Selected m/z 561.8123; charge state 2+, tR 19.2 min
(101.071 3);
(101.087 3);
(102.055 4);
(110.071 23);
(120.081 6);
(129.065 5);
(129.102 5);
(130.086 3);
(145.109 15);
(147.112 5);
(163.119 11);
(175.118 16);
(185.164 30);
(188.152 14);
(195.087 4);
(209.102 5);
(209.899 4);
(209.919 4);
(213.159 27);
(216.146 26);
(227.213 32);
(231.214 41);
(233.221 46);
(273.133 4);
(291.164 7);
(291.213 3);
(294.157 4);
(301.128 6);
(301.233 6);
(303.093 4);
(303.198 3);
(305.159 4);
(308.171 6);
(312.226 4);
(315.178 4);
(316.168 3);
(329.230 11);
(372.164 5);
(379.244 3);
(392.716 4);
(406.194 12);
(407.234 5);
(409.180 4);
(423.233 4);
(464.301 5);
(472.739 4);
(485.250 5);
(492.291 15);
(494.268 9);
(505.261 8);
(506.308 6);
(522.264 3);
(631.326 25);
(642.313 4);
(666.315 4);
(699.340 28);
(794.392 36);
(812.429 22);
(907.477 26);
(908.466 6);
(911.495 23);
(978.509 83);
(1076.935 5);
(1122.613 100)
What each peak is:
mz,ion
110.071,Imm-H
120.081,Imm-F
145.109,whole tag
175.118,y1
188.152,a1
216.146,b1
301.233,a2
305.159,y2-NH3
315.178,b4++
316.168,y5++
329.230,b2
372.164,int YHA
423.233,y3
464.301,a3
485.250,int IYHA
492.291,b3
494.268,y4
631.326,y5
794.392,y6
907.477,y7
1122.613,prec
Best candidate: [iTRAQ4plex]-AIYHATFR
Est. probability: 0.99
Alternative assignments: none close
PTMs: an iTRAQ 4-plex tag on the N-terminus | Calculated monoisotopic mass: 1121.6104 Da | Intensity explained: 42% | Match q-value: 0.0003 | Observed mass: 1121.610 Da | Residues whose order the peaks leave open: T6-F7

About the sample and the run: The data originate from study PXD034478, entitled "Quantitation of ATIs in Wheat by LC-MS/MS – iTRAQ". The study's record names Triticum aestivum and Triticum turgidum subsp. durum. Recorded for this sample: material: wholemeal flour (grain); extract: total extractable protein (50% 1-propanol, Tris-HCl, DTT), tryptic peptides; itraq mix: control cultivar (114, 116) and ATI-silenced line (115, 117). Protease: trypsin. The mass spectrometer used for acquisition was Q Exactive HF.